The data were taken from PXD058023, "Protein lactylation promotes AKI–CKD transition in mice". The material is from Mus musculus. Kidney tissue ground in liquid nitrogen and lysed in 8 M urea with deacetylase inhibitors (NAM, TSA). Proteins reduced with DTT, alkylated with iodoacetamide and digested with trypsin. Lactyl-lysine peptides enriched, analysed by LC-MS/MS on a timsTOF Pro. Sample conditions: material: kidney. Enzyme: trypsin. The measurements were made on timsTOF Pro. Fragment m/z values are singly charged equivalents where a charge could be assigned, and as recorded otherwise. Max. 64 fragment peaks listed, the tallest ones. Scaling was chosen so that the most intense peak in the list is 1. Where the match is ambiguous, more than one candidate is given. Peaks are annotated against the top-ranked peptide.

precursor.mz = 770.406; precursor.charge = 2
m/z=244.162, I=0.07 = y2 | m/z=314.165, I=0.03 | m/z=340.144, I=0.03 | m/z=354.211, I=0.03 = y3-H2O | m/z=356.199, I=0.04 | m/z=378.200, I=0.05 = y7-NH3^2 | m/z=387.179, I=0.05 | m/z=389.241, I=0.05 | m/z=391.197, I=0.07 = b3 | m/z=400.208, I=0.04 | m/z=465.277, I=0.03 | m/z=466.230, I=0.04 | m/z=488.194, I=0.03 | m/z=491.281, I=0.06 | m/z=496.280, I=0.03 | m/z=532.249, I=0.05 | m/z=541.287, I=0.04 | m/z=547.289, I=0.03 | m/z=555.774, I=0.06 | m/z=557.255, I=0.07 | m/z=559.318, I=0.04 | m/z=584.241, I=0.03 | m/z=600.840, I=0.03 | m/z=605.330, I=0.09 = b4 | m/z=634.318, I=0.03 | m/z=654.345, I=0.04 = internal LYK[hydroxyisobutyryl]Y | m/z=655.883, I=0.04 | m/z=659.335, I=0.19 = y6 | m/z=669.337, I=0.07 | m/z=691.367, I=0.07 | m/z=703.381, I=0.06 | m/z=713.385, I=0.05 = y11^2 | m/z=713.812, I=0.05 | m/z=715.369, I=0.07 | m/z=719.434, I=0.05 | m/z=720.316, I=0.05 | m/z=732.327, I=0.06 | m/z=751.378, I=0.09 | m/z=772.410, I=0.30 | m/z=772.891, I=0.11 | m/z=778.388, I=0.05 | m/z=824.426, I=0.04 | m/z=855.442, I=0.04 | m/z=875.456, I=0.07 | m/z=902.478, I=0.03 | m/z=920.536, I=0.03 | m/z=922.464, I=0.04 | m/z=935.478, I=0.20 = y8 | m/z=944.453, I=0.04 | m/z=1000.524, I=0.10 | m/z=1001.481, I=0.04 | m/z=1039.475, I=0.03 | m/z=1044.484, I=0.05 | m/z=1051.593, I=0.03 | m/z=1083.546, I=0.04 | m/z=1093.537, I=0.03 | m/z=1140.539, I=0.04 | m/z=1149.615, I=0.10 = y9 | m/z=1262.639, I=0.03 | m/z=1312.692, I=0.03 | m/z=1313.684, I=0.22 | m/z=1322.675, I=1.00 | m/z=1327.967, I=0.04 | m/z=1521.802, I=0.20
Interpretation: NLYK[hydroxyisobutyryl]YLGETQPK
Match confidence: highly likely
Elemental formula: C71H110N16O22 | Explained intensity: 18% | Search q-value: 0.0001 | From protein: Deoxynucleoside triphosphate triphosphohydrolase SAMHD1 (Samhd1, Q60710) | Protein positions: 495-506 | Residues the ladder does not order: L2-Y3, Y5-L6, G7-Q10, P11-K12